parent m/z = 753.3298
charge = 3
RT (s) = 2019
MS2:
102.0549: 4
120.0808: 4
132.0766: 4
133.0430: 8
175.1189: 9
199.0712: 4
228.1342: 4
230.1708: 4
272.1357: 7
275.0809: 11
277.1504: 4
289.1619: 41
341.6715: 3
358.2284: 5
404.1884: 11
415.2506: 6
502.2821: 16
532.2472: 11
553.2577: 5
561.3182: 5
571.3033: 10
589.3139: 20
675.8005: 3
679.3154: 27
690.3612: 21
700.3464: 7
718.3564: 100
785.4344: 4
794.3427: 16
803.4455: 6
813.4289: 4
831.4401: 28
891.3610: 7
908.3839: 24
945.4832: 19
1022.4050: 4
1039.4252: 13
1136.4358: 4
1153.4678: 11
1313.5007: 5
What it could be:
- [TMT6plex]-GAGSSEINC[Carbamidomethyl]NMNDFQDNR [secure]
Modifications: a TMT 6/10/11-plex tag on the N-terminus and carbamidomethylation on C9
Explained intensity: 94%
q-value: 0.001
Neutral mass: 2256.968 Da
Annotation:
175.1189 → y_1
289.1619 → y_2
404.1884 → y_3
532.2472 → y_4
679.3154 → y_5
794.3427 → y_6
908.3839 → y_7
1039.4252 → y_8
1153.4678 → y_9
1313.5007 → y_10
358.2284 → b_2
415.2506 → b_3
502.2821 → b_4
589.3139 → b_5
718.3564 → b_6
831.4401 → b_7
945.4832 → b_8
272.1357 → y_2-NH3
891.3610 → y_7-NH3
1022.4050 → y_8-NH3
1136.4358 → y_9-NH3
571.3033 → b_5-H2O
700.3464 → b_6-H2O
813.4289 → b_7-H2O
561.3182 → a_5
690.3612 → a_6
803.4455 → a_7
228.1342 → int. IN
275.0809 → int. NC[Carbamidomethyl]
102.0549 → immonium E
120.0808 → immonium F
133.0430 → immonium C(cam)
230.1708 → intact tag

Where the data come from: Material from Homo sapiens was analysed. Recorded for this sample: material: pituitary tumour tissue; clinical group: non-functioning pituitary tumour; extract: TiO2 phosphopeptide enrichment; tmt channels: non-invasive/non-recurrent (126), invasive (127, 129), recurrent (130); fraction: bRPLC fraction 6. Enzymatic digestion was performed using trypsin. Fragmentation was carried out by HCD, with LTQ Orbitrap as the instrument.